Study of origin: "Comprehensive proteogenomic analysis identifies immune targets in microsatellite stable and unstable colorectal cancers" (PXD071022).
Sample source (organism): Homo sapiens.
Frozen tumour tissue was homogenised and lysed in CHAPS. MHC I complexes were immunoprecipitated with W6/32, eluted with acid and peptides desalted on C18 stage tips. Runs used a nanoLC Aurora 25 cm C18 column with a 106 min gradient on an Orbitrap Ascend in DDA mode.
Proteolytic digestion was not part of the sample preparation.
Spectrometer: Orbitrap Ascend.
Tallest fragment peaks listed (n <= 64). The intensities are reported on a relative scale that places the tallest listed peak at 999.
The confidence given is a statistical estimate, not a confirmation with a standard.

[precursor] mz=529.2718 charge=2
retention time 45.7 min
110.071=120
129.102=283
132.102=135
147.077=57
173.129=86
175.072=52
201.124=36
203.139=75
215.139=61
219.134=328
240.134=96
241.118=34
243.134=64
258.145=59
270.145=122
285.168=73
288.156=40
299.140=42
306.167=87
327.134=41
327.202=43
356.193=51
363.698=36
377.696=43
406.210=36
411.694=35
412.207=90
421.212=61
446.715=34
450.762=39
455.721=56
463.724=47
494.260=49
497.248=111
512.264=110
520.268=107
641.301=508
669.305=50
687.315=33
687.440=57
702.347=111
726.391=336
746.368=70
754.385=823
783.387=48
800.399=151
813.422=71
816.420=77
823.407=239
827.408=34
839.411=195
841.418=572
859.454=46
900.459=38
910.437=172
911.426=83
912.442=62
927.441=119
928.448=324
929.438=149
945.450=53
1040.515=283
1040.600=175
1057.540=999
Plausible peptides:
1) KEIEAMHSL - 99%
Modifications: none | Monoisotopic mass: 1056.5274 Da | Explained intensity: 32% | Residues whose order the peaks leave open: E4-M6
Labelled peaks: 110.07 -> imm(H) | 132.10 -> y1 | 201.12 -> y2-H2O | 219.13 -> y2 | 240.13 -> b2-H2O | 241.12 -> b2-NH3 | 258.15 -> b2 | 356.19 -> y3 | 411.69 -> b7-NH3++ | 463.72 -> b8++ | 520.27 -> precursor-H2O++ | 669.31 -> y6-H2O | 687.32 -> y6 | 702.35 -> b6 | 800.40 -> y7 | 839.41 -> b7 | 911.43 -> y8-H2O | 929.44 -> y8 | 1057.54 -> precursor